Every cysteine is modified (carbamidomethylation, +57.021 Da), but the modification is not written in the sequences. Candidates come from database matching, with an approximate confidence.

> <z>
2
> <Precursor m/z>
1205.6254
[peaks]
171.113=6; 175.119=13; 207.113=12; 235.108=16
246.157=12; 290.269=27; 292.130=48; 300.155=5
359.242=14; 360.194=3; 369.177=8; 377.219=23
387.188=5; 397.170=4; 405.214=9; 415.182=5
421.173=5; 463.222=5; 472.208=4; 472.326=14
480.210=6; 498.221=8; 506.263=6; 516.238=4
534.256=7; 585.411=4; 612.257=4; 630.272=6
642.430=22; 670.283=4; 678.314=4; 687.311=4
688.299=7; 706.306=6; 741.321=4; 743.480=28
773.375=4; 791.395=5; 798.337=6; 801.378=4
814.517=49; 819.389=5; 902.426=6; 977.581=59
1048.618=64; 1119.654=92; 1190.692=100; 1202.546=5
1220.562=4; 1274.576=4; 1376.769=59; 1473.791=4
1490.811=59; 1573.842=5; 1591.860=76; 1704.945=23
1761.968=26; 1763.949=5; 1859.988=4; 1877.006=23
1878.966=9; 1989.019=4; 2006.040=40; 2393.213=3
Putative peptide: AYGIEN[Deamidated]GLTNWAAAYATGLLLAR
Probability correct: 99%
PTMs: deamidation on N6
Molecular formula: C110H168N28O33
Monoisotopic mass: 2409.2329 Da
Explained intensity: 89%
Bond coverage: 21 of 22
Protein match: Ribosomal protein L5 homologue (smu4331, Q2WEJ8)
Organism: Sordaria macrospora
Residues whose order the peaks leave open: A1-Y2
Fragment assignments: 171.11 internal-GI | 175.12 y1 | 207.11 a2 | 235.11 b2 | 246.16 y2 | 292.13 b3 | 300.16 internal-GIE | 359.24 y3 | 377.22 a4 | 387.19 internal-N[Deamidated]GLT | 405.21 b4 | 415.18 internal-GIEN[Deamidated] | 463.22 internal-YGIE | 472.33 y4 | 506.26 a5 | 534.26 b5 | 585.41 y5 | 642.43 y6 | 678.31 a7 | 688.30 b7-H2O | 706.31 b7 | 743.48 y7 | 791.40 a8 | 801.38 b8-H2O | 814.52 y8 | 819.39 b8 | 902.43 b9-H2O | 977.58 y9 | 1048.62 y10 | 1119.65 y11 | 1190.69 y12 | 1202.55 b11-H2O | 1220.56 b11 | 1274.58 b12-NH3 | 1376.77 y13 | 1473.79 y14-NH3 | 1490.81 y14 | 1573.84 y15-H2O | 1591.86 y15 | 1704.95 y16 | 1761.97 y17 | 1877.01 y18 | 1989.02 y19-NH3 | 2006.04 y19

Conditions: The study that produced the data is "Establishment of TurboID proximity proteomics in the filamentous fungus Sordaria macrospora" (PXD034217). Organism(s): Sordaria macrospora. Experimental condition: material: mycelium; medium: Sordaria Westergaard's medium with 50 nM biotin and 40 mg/L arginine; time: 4 days growth; treatment: biotin boost 10 µM, 30 min; extract: biotin affinity purification (Strep-Tactin). Cleavage enzyme: trypsin. Recorded on Q Exactive HF. Note that fragments of known charge are reported as if singly charged.